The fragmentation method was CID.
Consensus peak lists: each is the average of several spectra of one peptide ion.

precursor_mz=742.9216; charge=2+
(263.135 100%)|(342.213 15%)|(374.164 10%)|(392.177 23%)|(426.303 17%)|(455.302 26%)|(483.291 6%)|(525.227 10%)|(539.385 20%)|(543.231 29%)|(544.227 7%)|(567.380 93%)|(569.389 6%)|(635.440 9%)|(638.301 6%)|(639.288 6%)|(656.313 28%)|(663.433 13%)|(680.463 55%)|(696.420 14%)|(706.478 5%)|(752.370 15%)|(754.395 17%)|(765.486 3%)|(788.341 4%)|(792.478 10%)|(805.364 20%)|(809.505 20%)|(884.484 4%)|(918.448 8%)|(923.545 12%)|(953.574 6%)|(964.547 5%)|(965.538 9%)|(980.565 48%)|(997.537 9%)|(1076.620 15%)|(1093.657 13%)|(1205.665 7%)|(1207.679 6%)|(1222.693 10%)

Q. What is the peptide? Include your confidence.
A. LINLLIENGIEPF
Confidence in the match: very strong

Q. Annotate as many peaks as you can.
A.
ion	m/z
y2	263.135
y3	392.177
y7	805.364
y8	918.448
b5	567.380
b6	680.463
b7	809.505
b8	923.545
b9	980.565
b10	1093.657
b11	1222.693
y3-H2O	374.164
y7-NH3	788.341
b6-NH3	663.433
b7-NH3	792.478
b10-NH3	1076.620
b11-NH3	1205.665
a5	539.385

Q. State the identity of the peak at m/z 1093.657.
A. m/z 1093.657 is b10: the first 10 residues (LINLLIENGI), charge 1+.

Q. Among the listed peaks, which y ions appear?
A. y2, y3, y7 and y8.

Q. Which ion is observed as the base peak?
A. For m/z 263.135, the assignment is y2: the last 2 residues (PF), charge 1+.

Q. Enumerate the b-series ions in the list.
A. b5, b6, b7, b8, b9, b10 and b11.